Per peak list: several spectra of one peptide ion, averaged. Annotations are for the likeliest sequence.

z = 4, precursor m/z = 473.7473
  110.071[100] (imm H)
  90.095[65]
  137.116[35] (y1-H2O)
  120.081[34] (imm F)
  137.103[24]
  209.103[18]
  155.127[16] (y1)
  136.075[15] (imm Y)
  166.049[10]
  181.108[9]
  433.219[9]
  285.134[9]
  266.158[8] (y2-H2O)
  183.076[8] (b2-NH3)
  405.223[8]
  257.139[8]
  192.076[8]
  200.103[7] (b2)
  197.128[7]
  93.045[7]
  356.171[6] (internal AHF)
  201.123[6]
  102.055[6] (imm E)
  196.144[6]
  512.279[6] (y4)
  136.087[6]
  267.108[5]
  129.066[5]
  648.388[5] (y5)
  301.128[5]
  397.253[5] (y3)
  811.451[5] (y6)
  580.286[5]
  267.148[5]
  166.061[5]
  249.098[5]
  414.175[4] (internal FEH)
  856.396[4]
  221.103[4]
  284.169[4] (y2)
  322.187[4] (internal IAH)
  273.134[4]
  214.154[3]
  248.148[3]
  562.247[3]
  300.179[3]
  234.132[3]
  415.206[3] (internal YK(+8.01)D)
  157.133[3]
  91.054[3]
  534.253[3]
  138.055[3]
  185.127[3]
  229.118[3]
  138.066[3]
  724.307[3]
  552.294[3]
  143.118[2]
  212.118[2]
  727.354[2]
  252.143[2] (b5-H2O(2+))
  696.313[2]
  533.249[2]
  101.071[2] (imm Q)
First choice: AQIAHFFEHYK(+8.01)DLEK(+8.01)
Certainty: secure, 99%
Mods: a heavy SILAC label on K11 and a heavy SILAC label on K15 | Formula: C76[13C]12H126N18[15N]4O24 | Monoisotopic mass: 1890.9599 Da | Backbone bonds with an ion: 7 of 14 | Protein match: Inorganic pyrophosphatase (ppa, P0A7A9) | Location: 133-147 | Order taken from the database: A1-Q2, I3-H9

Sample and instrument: This sample is of Escherichia coli origin. Ion dissociation was performed by HCD.